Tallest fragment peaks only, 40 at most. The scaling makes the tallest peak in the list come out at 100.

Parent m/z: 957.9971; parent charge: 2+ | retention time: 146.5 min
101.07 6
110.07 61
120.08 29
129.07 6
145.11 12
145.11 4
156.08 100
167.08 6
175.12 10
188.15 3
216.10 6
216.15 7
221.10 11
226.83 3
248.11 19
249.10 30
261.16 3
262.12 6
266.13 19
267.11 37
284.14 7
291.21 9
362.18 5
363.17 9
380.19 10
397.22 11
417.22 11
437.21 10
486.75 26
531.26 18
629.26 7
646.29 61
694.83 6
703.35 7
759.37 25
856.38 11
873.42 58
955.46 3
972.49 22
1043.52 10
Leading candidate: (itraq4)-ASNNDLNVATNFLLQH (very strong)
Modifications: an iTRAQ 4-plex tag on the N-terminus; Precursor mass error: +4.1 ppm; Bond coverage: 11 of 15; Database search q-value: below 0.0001; Protein match: Ubiquitin-associated domain-containing protein 2 (Ubac2, Q8R1K1); Species: Mus musculus; Neutral mass: 1913.980 Da; Stretches of unproven order: S2-N3, T10-L13
Annotated peaks:
- 156.08: y1
- 284.14: y2
- 397.22: y3
- 216.15: b1
- 417.22: b3
- 531.26: b4
- 646.29: b5
- 759.37: b6
- 873.42: b7
- 972.49: b8
- 1043.52: b9
- 266.13: y2-18
- 267.11: y2-17
- 380.19: y3-17
- 629.26: b5-17
- 856.38: b7-17
- 955.46: b8-17
- 188.15: a1
- 216.10: int TN
- 261.16: int FL
- 262.12: int NF
- 363.17: int TNF
- 101.07: imm Q
- 110.07: imm H
- 120.08: imm F
- 145.11: whole tag

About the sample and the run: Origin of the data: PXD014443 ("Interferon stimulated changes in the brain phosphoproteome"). This sample is of Mus musculus origin. Sample conditions: material: primary astrocytes; extract: singly phosphorylated peptides; fraction: 2. For digestion, trypsin was used. Analysis was carried out on Q Exactive.